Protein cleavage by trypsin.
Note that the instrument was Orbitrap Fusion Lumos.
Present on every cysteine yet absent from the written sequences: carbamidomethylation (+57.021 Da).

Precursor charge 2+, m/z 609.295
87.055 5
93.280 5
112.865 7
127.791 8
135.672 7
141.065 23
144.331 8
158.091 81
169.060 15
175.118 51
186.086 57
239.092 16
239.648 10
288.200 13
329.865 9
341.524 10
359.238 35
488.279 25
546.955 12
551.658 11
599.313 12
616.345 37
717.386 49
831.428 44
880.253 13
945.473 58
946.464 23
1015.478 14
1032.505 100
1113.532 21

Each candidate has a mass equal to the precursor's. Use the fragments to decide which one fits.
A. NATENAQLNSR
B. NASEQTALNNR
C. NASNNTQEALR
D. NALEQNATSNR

Answer C: NASNNTQEALR.

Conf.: 99%
Fragment matches:
- 87.055: a1
- 158.091: a2
- 169.060: b2-17
- 175.118: y1
- 186.086: b2
- 288.200: y2
- 359.238: y3
- 488.279: y4
- 599.313: y5-17
- 616.345: y5
- 717.386: y6
- 831.428: y7
- 945.473: y8
- 1015.478: y9-17
- 1032.505: y9